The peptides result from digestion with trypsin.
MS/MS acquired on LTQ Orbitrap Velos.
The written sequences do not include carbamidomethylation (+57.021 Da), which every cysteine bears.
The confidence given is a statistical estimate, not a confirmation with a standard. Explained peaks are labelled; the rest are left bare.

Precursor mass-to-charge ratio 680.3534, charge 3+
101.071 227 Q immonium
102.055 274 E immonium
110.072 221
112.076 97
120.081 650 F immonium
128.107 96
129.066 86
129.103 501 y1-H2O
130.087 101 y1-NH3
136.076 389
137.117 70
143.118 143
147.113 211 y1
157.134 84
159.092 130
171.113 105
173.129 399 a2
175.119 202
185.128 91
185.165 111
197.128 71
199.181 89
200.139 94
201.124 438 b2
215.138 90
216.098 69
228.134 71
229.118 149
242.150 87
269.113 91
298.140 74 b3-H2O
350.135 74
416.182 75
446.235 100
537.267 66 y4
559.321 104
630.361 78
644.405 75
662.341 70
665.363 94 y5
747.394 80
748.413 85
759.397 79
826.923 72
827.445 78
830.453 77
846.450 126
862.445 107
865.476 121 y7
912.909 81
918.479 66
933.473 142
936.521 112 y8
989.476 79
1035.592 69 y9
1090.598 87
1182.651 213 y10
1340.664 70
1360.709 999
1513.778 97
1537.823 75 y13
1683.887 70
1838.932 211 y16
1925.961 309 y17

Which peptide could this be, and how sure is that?
LSDADNQLFVASIKENFK (confidence 99%)

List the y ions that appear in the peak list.
y1, y4, y5, y7, y8, y9, y10, y13, y16 and y17.